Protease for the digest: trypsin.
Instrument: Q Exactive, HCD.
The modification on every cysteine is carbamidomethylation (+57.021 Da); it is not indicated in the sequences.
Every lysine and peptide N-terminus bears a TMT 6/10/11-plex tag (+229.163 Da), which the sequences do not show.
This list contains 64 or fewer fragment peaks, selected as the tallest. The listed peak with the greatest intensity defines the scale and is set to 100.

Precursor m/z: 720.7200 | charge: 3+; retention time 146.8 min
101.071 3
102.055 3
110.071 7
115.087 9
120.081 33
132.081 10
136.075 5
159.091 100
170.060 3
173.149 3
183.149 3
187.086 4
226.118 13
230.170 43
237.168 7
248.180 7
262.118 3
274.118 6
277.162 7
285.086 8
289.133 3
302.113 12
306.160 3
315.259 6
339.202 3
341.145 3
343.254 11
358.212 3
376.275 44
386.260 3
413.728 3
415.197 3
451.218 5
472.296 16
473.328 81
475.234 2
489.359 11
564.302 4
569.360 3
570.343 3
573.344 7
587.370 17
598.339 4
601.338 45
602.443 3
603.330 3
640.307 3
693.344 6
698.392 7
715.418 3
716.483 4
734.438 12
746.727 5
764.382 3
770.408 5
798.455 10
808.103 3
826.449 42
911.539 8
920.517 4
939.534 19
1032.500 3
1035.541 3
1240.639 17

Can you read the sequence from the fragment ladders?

Since the precursor at m/z 720.7200 has charge 3+, its neutral mass is 2159.138 Da.

y ions read from the C-terminal end; the starting point is water plus a proton (19.018):
y1 376.275: +357.257 = K(+229.16)
y2 473.328: +97.053 = P
y3 587.370: +114.042 = N
y4 734.438: +147.068 = F
y5 920.517: +186.079 = W
y6 1035.541: +115.024 = D
Spacing between the final y ion and MH+: 1124.60 = a gap (residues unknown)

b series, N-terminal residue first, counted from a proton (1.007):
b1 343.254: +342.247 = L/I with the terminal +229.16
b2 472.296: +129.042 = E
b3 601.338: +129.042 = E
b4 698.392: +97.054 = P
b5 826.449: +128.057 = Q
b6 939.534: +113.085 = L/I
b8 1240.639: +301.105 = a gap, perhaps D + W

The complement of y 1035.541 lies 186.08 from b 939.534: W

The matched sequence, IEEPQLWDWFNPK, has a theoretical mass of 2159.146 Da. Caveat: nothing in these steps tells L from I.

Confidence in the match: 0.99
Fragment matches: 159.091 (Imm-W); 473.328 (y2); 601.338 (b3); 376.275 (y1); 230.170 (whole tag); 826.449 (b5); 120.081 (Imm-F); 939.534 (b6); 1240.639 (b8); 587.370 (y3); 472.296 (b2); 226.118 (int(PQ)); 734.438 (y4); 302.113 (int(WD)); 343.254 (b1); 798.455 (a5); 911.539 (a6); 573.344 (a3); 237.168 (y2(2+)); 698.392 (b4); 315.259 (a1); 274.118 (int(WD-CO)); 920.517 (y5); 102.055 (Imm-E); 262.118 (int(FN)); 570.343 (y3-NH3); 101.071 (Imm-Q); 569.360 (y3-H2O); 1035.541 (y6); 640.307 (int(PQLWD)); 415.197 (int(LWD)); 339.202 (int(PQL))